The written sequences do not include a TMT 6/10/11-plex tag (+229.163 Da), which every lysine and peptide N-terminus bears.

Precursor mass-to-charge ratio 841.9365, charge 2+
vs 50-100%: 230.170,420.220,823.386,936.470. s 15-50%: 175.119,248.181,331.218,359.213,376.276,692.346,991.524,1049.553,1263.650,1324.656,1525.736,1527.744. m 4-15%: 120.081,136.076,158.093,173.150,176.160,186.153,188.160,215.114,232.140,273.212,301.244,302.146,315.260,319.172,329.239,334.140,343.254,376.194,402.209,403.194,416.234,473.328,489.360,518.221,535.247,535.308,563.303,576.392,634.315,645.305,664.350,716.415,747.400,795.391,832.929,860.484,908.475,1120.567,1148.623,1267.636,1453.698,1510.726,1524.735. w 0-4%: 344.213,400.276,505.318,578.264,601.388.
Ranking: {"EGFEMIIVDTSGR": "99%"}
Modifications: only the fixed ones
Chemical formula: C70[13C]4H120N17[15N]O24S
Mass error: +2.2 ppm
Cleavages seen: 12 of 12
Protein: Signal recognition particle 54 kDa protein (Srp54k, Q8T3P8)
Position in protein: 182-194
Organism: Drosophila melanogaster
Measured neutral mass: 1681.858 Da
Stretches of unproven order: none
Peak annotations: 120.08: immonium F; 158.09: y1-NH3; 175.12: y1; 215.11: y2-NH3; 230.17: whole tag; 232.14: y2; 302.15: y3-NH3; 319.17: y3; 331.22: a1; 334.14: int GFE; 359.21: b1; 402.21: y4-H2O; 403.19: y4-NH3; 416.23: b2; 420.22: y4; 518.22: y5-NH3; 535.25: y5; 535.31: a3; 563.30: b3; 634.32: y6; 664.35: a4; 692.35: b4; 747.40: y7; 795.39: a5; 823.39: b5; 832.93: parent-H2O++; 860.48: y8; 908.48: a6; 936.47: b6; 991.52: y9; 1049.55: b7; 1120.57: y10; 1148.62: b8; 1263.65: b9; 1267.64: y11; 1324.66: y12

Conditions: Sample origin: Drosophila melanogaster. Recorded for this sample: run type: fraction series; strain: w1118; material: thorax (skeletal muscle), male; mixed conditions: age 1 week and 8 weeks; fraction: 15. Digestion enzyme: trypsin. These are HCD spectra acquired on Orbitrap Fusion.